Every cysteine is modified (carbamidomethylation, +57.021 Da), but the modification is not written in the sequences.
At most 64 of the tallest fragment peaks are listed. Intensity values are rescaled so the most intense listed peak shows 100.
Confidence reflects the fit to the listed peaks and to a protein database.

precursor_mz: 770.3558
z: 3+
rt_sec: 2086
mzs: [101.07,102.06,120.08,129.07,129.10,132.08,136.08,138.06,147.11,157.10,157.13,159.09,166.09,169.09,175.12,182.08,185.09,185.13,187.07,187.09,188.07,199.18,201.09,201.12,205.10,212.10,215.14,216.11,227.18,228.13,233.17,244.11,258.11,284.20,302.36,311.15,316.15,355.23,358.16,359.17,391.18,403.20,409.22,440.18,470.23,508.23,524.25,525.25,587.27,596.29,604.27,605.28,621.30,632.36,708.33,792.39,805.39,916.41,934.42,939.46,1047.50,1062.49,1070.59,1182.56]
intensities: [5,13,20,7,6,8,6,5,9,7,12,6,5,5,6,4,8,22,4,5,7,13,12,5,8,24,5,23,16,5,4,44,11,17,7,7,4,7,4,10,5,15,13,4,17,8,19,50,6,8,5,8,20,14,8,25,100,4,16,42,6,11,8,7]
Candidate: ALVAYDEDGLAEGAEPSPDSFR
Conf.: 99%
Chemical formula: C100H149N25O38; Precursor error: -1.7 ppm; Share of listed intensity explained: 42%; Neutral mass: 2308.046 Da; Order taken from the database: A1-L2, Y5-G9, A11-E12, G13-E15, S20-F21
Annotated peaks: 102.06 [immonium E], 120.08 [immonium F], 136.08 [immonium Y], 157.13 [a2], 175.12 [y1], 185.13 [b2], 258.11 [int AEG], 284.20 [b3], 311.15 [y5++], 355.23 [b4], 403.20 [y7++], 409.22 [y3], 524.25 [y4], 587.27 [y11-H2O++], 604.27 [y5-NH3], 621.30 [y5], 708.33 [y6], 805.39 [y7], 916.41 [b9-H2O], 934.42 [b9], 1047.50 [b10], 1062.49 [y10]

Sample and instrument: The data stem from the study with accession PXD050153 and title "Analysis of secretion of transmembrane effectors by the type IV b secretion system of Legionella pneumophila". Organism of origin: Legionella pneumophila. For digestion, trypsin was used. Spectra were acquired by HCD fragmentation; the instrument was Q Exactive.